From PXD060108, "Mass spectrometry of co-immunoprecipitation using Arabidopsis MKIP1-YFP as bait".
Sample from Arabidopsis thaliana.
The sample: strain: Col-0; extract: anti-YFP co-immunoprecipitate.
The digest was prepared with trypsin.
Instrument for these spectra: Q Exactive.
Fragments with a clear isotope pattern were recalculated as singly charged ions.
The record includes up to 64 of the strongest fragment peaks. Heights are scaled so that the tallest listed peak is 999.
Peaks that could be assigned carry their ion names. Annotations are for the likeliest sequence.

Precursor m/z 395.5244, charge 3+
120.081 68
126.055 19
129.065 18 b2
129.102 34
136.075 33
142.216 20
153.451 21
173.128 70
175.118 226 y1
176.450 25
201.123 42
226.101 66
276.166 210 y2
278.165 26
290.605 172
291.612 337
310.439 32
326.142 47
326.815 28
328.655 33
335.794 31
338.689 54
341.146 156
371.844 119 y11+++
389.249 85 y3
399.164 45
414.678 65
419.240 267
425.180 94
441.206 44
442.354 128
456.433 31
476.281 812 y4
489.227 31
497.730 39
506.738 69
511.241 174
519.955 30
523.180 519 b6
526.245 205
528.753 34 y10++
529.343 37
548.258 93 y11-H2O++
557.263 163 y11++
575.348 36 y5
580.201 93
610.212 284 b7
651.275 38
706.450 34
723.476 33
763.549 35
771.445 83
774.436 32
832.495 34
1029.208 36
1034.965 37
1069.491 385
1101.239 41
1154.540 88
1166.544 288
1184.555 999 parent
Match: AGALGDSVSITR + a calcium ion in place of two protons (+37.947 Da) (site open) (probable, 90%)
Source protein: Large ribosomal subunit protein eL22y (RPL22C, Q9FE58)
Taxon: Arabidopsis thaliana
Precursor neutral mass: 1183.551 Da